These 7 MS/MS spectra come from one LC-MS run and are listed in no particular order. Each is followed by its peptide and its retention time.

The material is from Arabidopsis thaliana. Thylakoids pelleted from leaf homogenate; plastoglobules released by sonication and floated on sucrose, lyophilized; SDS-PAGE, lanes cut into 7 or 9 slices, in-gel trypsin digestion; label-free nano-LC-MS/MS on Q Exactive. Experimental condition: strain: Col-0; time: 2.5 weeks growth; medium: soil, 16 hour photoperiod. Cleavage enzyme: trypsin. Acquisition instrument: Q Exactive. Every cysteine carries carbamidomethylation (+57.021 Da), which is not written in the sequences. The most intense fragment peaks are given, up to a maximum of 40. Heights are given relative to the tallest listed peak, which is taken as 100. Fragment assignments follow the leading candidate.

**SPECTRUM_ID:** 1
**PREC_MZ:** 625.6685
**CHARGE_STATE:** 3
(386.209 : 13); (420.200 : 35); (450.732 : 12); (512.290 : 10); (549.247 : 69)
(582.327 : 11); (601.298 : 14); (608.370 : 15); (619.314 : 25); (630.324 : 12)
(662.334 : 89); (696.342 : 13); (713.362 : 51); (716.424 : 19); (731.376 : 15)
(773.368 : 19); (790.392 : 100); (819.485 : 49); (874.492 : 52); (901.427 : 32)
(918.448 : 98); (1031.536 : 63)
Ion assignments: y3 +MNR at 420.200; y4 +E at 549.247; y5 +L at 662.334; y6 +Q at 790.392; y7 +Q at 918.448; y8 +L at 1031.536; b4 at 386.209; b6 +ML at 630.324; b7 +T at 731.376; y6-17 at 773.368; y7-17 at 901.427; b7-18 at 713.362
Sequence: TNVAMLTILQQLEMNR
Conf.: almost certain, 99%
RT: 45.5 min

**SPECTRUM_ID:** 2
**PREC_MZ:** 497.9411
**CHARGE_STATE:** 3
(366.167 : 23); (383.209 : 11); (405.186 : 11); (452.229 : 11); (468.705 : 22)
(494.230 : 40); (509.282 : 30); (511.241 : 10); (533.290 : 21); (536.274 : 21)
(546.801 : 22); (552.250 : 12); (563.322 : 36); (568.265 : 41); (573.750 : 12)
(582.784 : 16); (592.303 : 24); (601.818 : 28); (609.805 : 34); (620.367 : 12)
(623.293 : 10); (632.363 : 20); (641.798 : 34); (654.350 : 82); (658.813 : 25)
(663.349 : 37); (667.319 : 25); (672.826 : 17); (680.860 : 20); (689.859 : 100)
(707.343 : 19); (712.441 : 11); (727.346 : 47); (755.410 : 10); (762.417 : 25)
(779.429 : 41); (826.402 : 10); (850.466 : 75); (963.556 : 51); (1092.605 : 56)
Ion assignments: y4 at 533.290; y5 +V at 632.363; y6 +F at 779.429; y7 +A at 850.466; y8 +L at 963.556; y9 +E at 1092.605; y9(2+) at 546.801; y11(2+) +SQ at 654.350; y12(2+) +A at 689.859; y6-17 at 762.417; y10-18(2+) at 601.818; y12-18(2+) at 680.860; b5-18 at 511.241
Sequence: IASQELAFVKEEK
Conf.: almost certain, 99%
RT: 29.6 min

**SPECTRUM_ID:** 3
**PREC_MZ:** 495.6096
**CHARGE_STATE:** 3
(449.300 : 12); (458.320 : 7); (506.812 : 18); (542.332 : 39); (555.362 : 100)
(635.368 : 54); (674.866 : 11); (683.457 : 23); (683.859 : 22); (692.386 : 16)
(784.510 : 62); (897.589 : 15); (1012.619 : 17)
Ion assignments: y5 at 555.362; y6 +K at 683.457; y7 +T at 784.510; y8 +I at 897.589; y8(2+) at 449.300; y9 +D at 1012.619; y9(2+) at 506.812; y10(2+) +A at 542.332; y12(2+) +GE at 635.368; y13(2+) +N at 692.386
Sequence: TNGEADITKPLLGR
Conf.: almost certain, 99%
RT: 30.5 min

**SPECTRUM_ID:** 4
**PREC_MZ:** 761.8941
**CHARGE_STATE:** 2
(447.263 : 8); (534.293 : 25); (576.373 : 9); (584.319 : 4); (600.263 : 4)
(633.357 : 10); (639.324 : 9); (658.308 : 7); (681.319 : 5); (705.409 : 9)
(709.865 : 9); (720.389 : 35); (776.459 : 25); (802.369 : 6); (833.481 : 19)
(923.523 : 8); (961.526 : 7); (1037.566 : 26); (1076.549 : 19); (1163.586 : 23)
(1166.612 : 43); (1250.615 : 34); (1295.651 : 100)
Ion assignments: y5 at 576.373; y6 +E at 705.409; y7 +A at 776.459; y8 +F at 923.523; y9 +N at 1037.566; y10 +E at 1166.612; y11 +E at 1295.651; b5 at 600.263; y11-18(2+) at 639.324
Sequence: NIEENFAESTIKK
Conf.: almost certain, 99%
RT: 29.7 min

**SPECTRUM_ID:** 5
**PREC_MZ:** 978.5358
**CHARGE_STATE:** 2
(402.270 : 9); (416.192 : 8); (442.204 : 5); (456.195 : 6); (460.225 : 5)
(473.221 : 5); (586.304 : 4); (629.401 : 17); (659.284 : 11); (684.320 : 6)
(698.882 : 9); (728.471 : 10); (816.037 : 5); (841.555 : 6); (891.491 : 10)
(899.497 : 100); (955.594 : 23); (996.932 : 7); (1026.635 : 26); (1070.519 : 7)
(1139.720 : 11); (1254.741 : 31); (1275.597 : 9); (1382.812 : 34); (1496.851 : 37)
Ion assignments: y4 at 402.270; y6 +NI at 629.401; y7 +V at 728.471; y8 +L at 841.555; y9 +N at 955.594; y10 +A at 1026.635; y11 +L at 1139.720; y12 +D at 1254.741; y14 +GA at 1382.812; y15 +N at 1496.851; y18(2+) +PGF at 899.497; b5 at 460.225; b5-18 at 442.204; b8-18 at 684.320; internal PGFN at 416.192
Sequence: GTPGFNGADLANLVNIAAIK
Conf.: almost certain, 99%
RT: 44.3 min

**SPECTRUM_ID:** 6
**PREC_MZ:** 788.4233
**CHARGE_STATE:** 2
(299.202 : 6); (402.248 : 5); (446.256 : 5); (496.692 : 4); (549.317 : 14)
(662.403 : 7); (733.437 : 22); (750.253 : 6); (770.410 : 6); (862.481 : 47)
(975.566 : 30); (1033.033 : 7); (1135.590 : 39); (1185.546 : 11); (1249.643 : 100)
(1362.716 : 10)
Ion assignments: y3 +NLR at 402.248; y4 +F at 549.317; y5 +L at 662.403; y6 +A at 733.437; y7 +E at 862.481; y8 +I at 975.566; y9 +C at 1135.590; y10 +N at 1249.643; y11 +I at 1362.716
Sequence: AAAINCIEALFNLR
Conf.: almost certain, 99%
RT: 45.6 min

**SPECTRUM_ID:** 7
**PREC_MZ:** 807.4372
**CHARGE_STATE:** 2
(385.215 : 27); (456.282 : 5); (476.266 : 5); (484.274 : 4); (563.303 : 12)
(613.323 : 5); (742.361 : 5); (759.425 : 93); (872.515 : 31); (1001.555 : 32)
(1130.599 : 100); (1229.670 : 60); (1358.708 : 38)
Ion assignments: y4 at 476.266; y5 +S at 563.303; y7 +PV at 759.425; y8 +L at 872.515; y9 +E at 1001.555; y10 +E at 1130.599; y11 +V at 1229.670; y12 +E at 1358.708; b4 at 385.215; b5 +V at 484.274; b6 +E at 613.323; b7 +E at 742.361; a5 at 456.282
Sequence: VGVEVEELPVSESLK
Conf.: almost certain, 99%
RT: 36.1 min